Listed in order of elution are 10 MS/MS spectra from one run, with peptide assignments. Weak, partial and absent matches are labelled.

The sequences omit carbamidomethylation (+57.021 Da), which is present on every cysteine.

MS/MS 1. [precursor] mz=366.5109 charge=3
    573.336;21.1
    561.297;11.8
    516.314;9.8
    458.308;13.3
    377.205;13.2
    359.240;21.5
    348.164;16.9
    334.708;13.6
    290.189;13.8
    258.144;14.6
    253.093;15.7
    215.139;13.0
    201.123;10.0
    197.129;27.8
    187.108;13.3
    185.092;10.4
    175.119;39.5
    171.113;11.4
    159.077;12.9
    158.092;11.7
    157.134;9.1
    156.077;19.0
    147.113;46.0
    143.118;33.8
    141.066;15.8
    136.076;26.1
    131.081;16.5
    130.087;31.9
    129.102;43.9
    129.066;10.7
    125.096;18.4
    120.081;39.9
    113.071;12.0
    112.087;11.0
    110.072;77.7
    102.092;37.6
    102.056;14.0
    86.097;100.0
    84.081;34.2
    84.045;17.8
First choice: VPDHSMHFK
P(correct): 0.40
Close rivals: ASQERYSEK, 0.10; anything else, 0.50
The fragments do not clearly separate these candidates.
Labelled peaks under the best match:
84.08  Imm-K-NH3
110.07  Imm-H
120.08  Imm-F
129.10  y1-H2O+
130.09  y1-NH3+
147.11  y1+
197.13  b2+

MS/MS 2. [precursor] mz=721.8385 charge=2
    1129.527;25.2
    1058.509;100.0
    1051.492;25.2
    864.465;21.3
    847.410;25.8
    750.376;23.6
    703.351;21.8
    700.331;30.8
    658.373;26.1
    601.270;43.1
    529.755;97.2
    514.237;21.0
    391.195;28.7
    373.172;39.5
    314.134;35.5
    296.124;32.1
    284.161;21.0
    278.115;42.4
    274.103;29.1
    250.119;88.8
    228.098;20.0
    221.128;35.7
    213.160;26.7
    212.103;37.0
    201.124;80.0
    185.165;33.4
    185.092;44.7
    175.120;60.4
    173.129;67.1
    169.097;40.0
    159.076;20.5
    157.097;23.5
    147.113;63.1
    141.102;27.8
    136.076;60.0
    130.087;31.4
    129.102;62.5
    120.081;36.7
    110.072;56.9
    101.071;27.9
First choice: [+42.0106]-SSPAPNFVSHSDR
P(correct): 0.99
Calculated monoisotopic mass: 1441.6586 Da
Protein: Beta'-coat protein (CELE_Y41C4A.32, A0A1D3PDA8)
Species: Caenorhabditis elegans
Labelled peaks:
110.07  Imm-H
120.08  Imm-F
175.12  y1+
296.12  b3-H2O+
314.13  b3+
514.24  y4+
529.76  y9++
601.27  y5+
700.33  y6+
847.41  y7+
1058.51  y9+
1129.53  y10+

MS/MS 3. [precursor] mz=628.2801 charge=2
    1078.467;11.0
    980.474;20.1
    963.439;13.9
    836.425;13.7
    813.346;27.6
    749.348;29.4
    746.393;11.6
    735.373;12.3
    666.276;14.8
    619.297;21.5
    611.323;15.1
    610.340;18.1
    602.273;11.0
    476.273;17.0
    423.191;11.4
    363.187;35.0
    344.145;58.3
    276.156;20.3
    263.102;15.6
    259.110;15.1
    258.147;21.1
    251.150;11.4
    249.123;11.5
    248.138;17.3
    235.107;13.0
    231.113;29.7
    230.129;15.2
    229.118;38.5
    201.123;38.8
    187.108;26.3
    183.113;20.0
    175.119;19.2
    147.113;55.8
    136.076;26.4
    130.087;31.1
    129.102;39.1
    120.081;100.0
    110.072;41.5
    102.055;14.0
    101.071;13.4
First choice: LDDVFNEM[+15.9949]EK
P(correct): 0.99
Calculated monoisotopic mass: 1254.5438 Da
Protein: Endophilin-A homolog (unc-57, B1V8A0)
Species: Caenorhabditis elegans
Labelled peaks:
102.06  Imm-E
120.08  Imm-F
129.10  y1-H2O+
130.09  y1-NH3+
147.11  y1+
201.12  a2+
229.12  b2+
258.15  y2-H2O+
276.16  y2+
344.15  b3+
423.19  y3+
666.28  y5+
749.35  y6-CH4SO+
813.35  y6+
963.44  y8-CH4SO+
1078.47  y9-CH4SO+
Another precursor seems to contribute: QFGSTCVLSEK, 2+, precursor 628.30. Ions: y3+ 363.19, y4+ 476.27, y6+ 735.37, y9+ 980.47

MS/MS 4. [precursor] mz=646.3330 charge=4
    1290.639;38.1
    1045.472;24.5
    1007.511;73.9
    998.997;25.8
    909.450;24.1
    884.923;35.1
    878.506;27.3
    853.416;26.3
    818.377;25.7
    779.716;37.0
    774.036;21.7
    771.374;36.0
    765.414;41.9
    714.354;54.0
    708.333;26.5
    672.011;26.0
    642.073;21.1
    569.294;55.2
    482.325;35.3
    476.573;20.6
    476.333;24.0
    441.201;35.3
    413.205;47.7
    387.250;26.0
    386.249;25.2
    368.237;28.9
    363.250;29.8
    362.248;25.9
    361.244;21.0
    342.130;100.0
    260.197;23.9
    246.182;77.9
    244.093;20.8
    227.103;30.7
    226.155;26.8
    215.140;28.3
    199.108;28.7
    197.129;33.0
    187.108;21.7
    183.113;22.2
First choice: KPEDVPVLYNHGGAYNERPAEVK
P(correct): 0.90
Calculated monoisotopic mass: 2581.2925 Da
Protein: Chitin-binding type-2 domain-containing protein (C39D10.7, Q18529)
Species: Caenorhabditis elegans
Labelled peaks:
197.13  internal-VP
226.16  b2+
227.10  b4-NH3++
244.09  internal-NE
246.18  y2+
342.13  internal-PED
441.20  internal-PEDV
476.57  y13+++
569.29  b5+
642.07  parent-NH3++++
672.01  y18+++
714.35  y13++
765.41  b7+
771.37  y14++
779.72  b21+++
878.51  b8+
909.45  y16++
999.00  y18-NH3++
1007.51  y18++
1290.64  y12+

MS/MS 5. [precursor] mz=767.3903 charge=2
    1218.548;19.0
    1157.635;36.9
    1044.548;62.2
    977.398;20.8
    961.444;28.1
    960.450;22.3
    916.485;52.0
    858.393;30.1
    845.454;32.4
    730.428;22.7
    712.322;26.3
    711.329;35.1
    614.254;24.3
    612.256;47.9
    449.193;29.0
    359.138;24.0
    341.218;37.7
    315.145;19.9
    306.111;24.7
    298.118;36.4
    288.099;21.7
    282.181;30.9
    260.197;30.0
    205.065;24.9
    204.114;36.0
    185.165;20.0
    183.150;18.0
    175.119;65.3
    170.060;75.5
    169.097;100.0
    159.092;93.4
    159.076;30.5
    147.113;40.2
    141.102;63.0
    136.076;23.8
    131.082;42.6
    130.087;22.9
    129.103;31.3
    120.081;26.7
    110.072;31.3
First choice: GM[+15.9949]TALQADTVQNLR
P(correct): 0.99
Calculated monoisotopic mass: 1532.7617 Da
Protein: Defective in cullin neddylation protein 1 (dcn-1, Q9U3C8)
Species: Caenorhabditis elegans
Labelled peaks:
175.12  y1+
205.07  b2+
288.10  b3-H2O+
306.11  b3+
359.14  b4-H2O+
730.43  y6+
845.45  y7+
916.49  y8+
1044.55  y9+
1157.64  y10+

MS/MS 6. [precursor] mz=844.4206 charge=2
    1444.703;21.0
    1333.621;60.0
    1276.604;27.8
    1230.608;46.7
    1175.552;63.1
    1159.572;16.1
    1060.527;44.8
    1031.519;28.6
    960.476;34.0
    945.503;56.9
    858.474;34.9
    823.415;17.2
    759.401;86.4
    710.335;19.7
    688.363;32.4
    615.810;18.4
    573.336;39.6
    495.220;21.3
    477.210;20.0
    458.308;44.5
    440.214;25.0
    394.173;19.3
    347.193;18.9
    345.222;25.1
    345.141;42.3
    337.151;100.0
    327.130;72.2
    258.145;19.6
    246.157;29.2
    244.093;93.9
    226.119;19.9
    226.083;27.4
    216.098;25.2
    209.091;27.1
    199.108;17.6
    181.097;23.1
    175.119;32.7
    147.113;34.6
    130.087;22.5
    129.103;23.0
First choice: NETIAQAHIESFAEK
P(correct): 0.99
Calculated monoisotopic mass: 1686.8213 Da
Protein: Vacuolar protein sorting-associated protein VTA1 homolog (CELE_T23G11.7, O45812)
Species: Caenorhabditis elegans
Labelled peaks:
129.10  y1-H2O+
130.09  y1-NH3+
147.11  y1+
216.10  a2+
226.08  b2-H2O+
244.09  b2+
258.15  y2-H2O+
327.13  b3-H2O+
345.14  b3+
347.19  y3+
440.21  b4-H2O+
615.81  y11++
710.34  y6+
823.42  y7+
960.48  y8+
1031.52  y9+
1159.57  y10+
1230.61  y11+
Another precursor seems to contribute: EPQGTDDSVADDIVAR, 2+, precursor 844.39. Ions: y1+ 175.12, y2+ 246.16, y3+ 345.22, y4+ 458.31, y5+ 573.34, y6+ 688.36, y7+ 759.40, y8+ 858.47, y9+ 945.50, y10+ 1060.53, y11+ 1175.55, y12+ 1276.60, y13+ 1333.62

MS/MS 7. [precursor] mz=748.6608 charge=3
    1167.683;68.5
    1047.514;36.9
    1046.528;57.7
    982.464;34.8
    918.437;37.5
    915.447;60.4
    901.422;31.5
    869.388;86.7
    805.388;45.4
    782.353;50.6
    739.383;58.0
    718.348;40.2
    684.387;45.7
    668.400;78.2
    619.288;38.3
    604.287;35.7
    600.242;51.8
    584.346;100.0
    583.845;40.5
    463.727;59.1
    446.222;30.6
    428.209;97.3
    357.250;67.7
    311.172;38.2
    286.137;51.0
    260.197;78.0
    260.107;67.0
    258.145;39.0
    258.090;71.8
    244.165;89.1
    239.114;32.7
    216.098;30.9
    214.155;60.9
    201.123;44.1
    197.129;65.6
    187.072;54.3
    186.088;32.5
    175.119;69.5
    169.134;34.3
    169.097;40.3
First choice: ADVPCLNDTEM[+15.9949]LSYM[+15.9949]NNPK
P(correct): 0.90
Calculated monoisotopic mass: 2242.9545 Da
Protein: Serine carboxypeptidase ctsa-1.1 (ctsa-1.1, P52717)
Species: Caenorhabditis elegans
Labelled peaks:
187.07  b2+
244.17  y2+
258.15  a3+
286.14  b3+
600.24  internal-PCLND
619.29  y5+
718.35  y6-CH4SO+
782.35  y6+
805.39  y7-CH4SO+
869.39  y7+
982.46  y8+

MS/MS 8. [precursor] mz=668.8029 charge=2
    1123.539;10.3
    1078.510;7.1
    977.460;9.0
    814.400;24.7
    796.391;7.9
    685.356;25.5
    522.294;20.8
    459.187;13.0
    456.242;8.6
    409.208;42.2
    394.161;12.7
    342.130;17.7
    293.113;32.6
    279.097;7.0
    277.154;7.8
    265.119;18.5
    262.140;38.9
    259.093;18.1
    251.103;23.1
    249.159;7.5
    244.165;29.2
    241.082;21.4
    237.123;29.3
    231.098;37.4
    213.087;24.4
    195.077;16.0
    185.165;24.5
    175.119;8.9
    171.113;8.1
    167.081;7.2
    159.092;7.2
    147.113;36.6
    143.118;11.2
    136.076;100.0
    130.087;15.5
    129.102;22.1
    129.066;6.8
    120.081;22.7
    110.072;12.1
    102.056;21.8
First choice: EETYEYLFDK
P(correct): 0.99
Calculated monoisotopic mass: 1335.5871 Da
Protein: Fatty acid-binding protein homolog 1 (lbp-1, Q20223)
Species: Caenorhabditis elegans
Labelled peaks:
102.06  a1+
120.08  Imm-F
129.10  y1-H2O+
130.09  y1-NH3+
136.08  Imm-Y
147.11  y1+
231.10  a2+
237.12  internal-TY-CO
241.08  b2-H2O+
249.16  internal-YL-CO
259.09  b2+
262.14  y2+
265.12  internal-TY
277.15  internal-YL
293.11  internal-YE
342.13  b3-H2O+
394.16  internal-ETY
409.21  y3+
522.29  y4+
685.36  y5+
796.39  y6-H2O+
814.40  y6+
977.46  y7+
1078.51  y8+

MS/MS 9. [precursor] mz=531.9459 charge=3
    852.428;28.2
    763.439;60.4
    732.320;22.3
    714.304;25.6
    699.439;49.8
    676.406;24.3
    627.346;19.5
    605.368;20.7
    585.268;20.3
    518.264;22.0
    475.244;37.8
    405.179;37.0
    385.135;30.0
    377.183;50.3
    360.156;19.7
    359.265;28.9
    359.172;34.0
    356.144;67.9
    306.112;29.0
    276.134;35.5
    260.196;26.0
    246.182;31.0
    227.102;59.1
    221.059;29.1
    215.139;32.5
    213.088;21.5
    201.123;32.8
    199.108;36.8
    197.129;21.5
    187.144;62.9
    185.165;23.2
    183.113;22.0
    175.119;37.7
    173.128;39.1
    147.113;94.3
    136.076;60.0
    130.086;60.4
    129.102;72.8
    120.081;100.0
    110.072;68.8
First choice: QFTPEEVSAM[+15.9949]VLVK
P(correct): 0.99
Calculated monoisotopic mass: 1592.8120 Da
Protein: Heat shock 70 kDa protein C (hsp-3, P27420)
Species: Caenorhabditis elegans
Labelled peaks:
120.08  Imm-F
129.10  y1-H2O+
130.09  y1-NH3+
147.11  y1+
246.18  y2+
276.13  b2+
306.11  internal-SAM[+15.9949]
356.14  internal-PEE
359.17  b3-H2O+
359.27  y3+
360.16  b3-NH3+
377.18  b3+
405.18  internal-VSAM[+15.9949]
585.27  b5-H2O+
605.37  y5+
676.41  y6+
699.44  y7-CH4SO+
714.30  b6-H2O+
732.32  b6+
763.44  y7+

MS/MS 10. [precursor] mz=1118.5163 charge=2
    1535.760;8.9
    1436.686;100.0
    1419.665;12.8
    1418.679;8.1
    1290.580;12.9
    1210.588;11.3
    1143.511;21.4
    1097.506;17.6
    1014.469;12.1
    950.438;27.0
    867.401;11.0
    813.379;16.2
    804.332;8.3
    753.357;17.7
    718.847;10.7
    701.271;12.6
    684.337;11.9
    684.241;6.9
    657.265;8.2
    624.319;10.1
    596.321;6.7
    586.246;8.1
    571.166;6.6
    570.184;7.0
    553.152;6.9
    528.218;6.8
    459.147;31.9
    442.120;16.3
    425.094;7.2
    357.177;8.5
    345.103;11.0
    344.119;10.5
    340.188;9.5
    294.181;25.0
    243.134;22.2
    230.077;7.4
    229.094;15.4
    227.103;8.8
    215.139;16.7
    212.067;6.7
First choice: LENNDDVPELFHENFEFK
P(correct): 0.99
Calculated monoisotopic mass: 2235.0120 Da
Protein: NTF2-like domain-containing protein (CELE_H29C22.1, A2V8C8)
Species: Caenorhabditis elegans
Labelled peaks:
215.14  a2+
227.10  internal-PE
229.09  internal-NN
230.08  internal-ND
243.13  b2+
294.18  y2+
340.19  internal-PEL
344.12  internal-NND
345.10  internal-NDD
357.18  b3+
459.15  internal-NNDD
528.22  internal-FHEN
586.25  b5+
624.32  internal-PELFH
684.24  b6-NH3+
684.34  y5+
701.27  b6+
718.85  y11++
753.36  internal-PELFHE
813.38  y6+
950.44  y7+
1097.51  y8+
1210.59  y9+
1418.68  y11-H2O+
1419.67  y11-NH3+
1436.69  y11+
1535.76  y12+

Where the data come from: The study covers Caenorhabditis elegans and Homo sapiens. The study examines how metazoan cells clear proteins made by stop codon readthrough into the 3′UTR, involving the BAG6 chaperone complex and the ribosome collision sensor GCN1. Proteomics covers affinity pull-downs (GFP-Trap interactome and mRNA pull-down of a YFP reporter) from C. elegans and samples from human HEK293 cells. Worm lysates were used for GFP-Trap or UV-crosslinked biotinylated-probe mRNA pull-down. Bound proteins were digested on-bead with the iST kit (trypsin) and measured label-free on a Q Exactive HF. Proteolytic enzyme: trypsin. The peptide ions were fragmented by HCD; the mass spectrometer was Q Exactive HF.